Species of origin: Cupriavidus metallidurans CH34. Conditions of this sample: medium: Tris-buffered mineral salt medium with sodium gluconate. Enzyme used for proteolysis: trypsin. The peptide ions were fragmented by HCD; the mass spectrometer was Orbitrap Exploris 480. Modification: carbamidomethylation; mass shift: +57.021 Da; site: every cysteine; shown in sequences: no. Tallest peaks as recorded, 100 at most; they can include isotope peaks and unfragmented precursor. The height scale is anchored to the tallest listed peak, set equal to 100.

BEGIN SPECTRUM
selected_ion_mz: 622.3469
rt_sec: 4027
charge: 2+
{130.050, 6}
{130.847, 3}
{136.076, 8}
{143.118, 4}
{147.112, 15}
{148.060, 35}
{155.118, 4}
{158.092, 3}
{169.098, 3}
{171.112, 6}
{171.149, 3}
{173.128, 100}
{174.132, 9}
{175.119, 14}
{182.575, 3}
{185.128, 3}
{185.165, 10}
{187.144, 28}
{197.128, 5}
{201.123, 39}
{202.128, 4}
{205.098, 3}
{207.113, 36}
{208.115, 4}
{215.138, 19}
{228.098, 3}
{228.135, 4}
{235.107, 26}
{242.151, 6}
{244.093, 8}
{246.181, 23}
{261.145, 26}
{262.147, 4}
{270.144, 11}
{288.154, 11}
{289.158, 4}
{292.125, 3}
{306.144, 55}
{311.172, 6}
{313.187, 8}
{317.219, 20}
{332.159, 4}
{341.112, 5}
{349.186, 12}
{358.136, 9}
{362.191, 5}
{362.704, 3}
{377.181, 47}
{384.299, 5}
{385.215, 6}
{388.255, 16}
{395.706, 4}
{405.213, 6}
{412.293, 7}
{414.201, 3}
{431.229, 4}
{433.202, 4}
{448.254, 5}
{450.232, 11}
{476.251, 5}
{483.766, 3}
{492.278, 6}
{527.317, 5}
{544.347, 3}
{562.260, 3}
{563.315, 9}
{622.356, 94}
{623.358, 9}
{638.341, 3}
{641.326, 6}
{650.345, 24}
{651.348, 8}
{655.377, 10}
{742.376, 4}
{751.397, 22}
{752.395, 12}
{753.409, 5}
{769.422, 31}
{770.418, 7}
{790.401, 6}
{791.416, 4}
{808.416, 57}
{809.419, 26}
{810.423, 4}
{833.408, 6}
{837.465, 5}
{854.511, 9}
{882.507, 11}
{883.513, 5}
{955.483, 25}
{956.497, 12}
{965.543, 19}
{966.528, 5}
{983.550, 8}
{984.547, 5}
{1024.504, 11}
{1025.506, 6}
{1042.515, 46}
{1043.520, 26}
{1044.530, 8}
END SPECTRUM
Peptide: KIAVDQNITLE
Estimated confidence: 0.99
Mods: none
Calculated mass: 1242.6820 Da
Precursor error: -2.2 ppm
Backbone bonds with an ion: 7 of 10
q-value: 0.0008
Organism: Cupriavidus metallidurans
Observed mass: 1242.679 Da
Labelled peaks:
m/z 148.060: y1
m/z 769.422: b7
m/z 261.145: y2
m/z 965.543: b9-H2O
m/z 882.507: b8
m/z 655.377: b6
m/z 854.511: a8
m/z 983.550: b9
m/z 412.293: b4
m/z 492.278: b9^2
m/z 385.215: b7^2
m/z 130.050: y1-H2O
m/z 362.191: y3
m/z 984.547: b9 M+1
m/z 527.317: b5
m/z 883.513: b8 M+1
m/z 384.299: a4
m/z 966.528: b9-NH3
m/z 262.147: y2 M+1
m/z 483.766: b9-NH3^2